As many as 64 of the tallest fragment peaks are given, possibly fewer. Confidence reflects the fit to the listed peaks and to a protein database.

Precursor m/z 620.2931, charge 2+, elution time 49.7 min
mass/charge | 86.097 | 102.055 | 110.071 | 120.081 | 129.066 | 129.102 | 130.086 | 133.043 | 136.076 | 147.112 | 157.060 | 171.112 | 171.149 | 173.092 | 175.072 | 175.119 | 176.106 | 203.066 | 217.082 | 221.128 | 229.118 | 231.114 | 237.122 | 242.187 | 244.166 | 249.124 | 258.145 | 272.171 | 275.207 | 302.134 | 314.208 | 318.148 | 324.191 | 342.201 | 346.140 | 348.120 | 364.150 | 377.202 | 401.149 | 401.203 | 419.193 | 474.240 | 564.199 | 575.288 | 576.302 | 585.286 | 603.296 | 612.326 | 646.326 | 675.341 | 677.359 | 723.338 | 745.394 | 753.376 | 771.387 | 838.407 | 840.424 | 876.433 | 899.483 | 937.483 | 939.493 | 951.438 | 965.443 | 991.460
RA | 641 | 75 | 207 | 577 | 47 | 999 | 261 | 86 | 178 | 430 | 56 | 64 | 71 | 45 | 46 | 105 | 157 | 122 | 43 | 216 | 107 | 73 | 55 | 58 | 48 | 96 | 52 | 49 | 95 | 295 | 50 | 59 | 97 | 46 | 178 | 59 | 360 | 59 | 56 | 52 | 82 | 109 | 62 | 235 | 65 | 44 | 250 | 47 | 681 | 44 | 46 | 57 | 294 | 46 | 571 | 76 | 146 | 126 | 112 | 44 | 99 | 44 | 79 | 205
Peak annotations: 646.33 y6 | 120.08 F immonium | 364.15 b3 | 745.39 y7 | 575.29 y5 | 221.13 a2 | 991.46 y9 | 346.14 b3-H2O | 876.43 y8 | 474.24 y4 | 175.12 y1 | 249.12 b2 | 231.11 b2-H2O | 348.12 int TDM
First choice: FTDMVATANNR, probability 99%
Mods: none; Theoretical neutral mass: 1238.5714 Da; Precursor error: +0.2 ppm; Matched intensity: 33%; Bond coverage: 7 of 10; Protein match: Chitotriosidase-1 (CHIT1, Q13231); Position in protein: 106-116; Taxon: Homo sapiens; Neutral mass: 1238.572 Da; Stretches of unproven order: F1-T2, A8-N10
Probable co-eluting peptide: SDVVYTDWKK [z=2] - 147.11 y1 | 203.07 b2 | 275.21 y2 | 302.13 b3 | 401.20 b4 | 677.36 y5 | 840.42 y6 | 939.49 y7

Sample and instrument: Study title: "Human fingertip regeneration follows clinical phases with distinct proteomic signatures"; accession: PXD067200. The origin of the sample is Homo sapiens. Conditions of this sample: material: wound fluid; clinical group: fingertip amputation wound; treatment: silicone finger cap. Digest: trypsin. MS used: Q Exactive HF.